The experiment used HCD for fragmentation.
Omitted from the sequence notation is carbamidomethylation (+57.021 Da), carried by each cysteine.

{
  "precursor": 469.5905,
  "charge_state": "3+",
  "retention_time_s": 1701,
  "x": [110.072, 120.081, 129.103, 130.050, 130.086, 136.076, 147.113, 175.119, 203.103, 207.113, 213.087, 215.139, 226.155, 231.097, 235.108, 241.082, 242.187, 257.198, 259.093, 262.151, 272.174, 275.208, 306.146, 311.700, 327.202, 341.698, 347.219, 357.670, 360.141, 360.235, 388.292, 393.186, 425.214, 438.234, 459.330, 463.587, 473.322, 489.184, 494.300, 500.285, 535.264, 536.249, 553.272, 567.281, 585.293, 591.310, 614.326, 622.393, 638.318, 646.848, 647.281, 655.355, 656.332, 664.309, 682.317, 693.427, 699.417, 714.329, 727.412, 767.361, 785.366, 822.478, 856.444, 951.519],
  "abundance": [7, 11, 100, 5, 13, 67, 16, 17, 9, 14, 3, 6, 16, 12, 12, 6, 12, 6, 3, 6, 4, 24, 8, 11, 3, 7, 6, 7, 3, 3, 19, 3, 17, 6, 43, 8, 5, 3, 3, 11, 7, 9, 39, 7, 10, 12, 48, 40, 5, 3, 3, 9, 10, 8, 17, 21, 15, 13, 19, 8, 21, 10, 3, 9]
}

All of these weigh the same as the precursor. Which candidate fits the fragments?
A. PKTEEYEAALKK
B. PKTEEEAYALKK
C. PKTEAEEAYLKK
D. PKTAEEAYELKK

B, i.e. PKTEEEAYALKK. Matches among the b and y ions: 11 for A, 19 for B, 13 for C and 8 for D.

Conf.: 99%
Annotated peaks: 147.113 -> y1, 275.208 -> y2, 388.292 -> y3, 459.330 -> y4, 622.393 -> y5, 311.700 -> y5(2+), 693.427 -> y6, 347.219 -> y6(2+), 822.478 -> y7, 951.519 -> y8, 591.310 -> y10(2+), 655.355 -> y11(2+), 226.155 -> b2, 327.202 -> b3, 585.293 -> b5, 714.329 -> b6, 357.670 -> b6(2+), 785.366 -> b7, 393.186 -> b7(2+), 129.103 -> y1-18, 130.086 -> y1-17, 257.198 -> y2-18, 646.848 -> y11-17(2+), 438.234 -> b4-18, 567.281 -> b5-18, 767.361 -> b7-18, 463.587 -> parent-18(3+), 203.103 -> TE-28 internal, 207.113 -> AY-28 internal, 213.087 -> TE-18 internal, 231.097 -> TE internal, 235.108 -> AY internal, 241.082 -> EE-18 internal, 242.187 -> LK internal, 259.093 -> EE internal, 306.146 -> AYA internal, 360.141 -> TEE internal, 489.184 -> TEEE internal, 136.076 -> immonium Y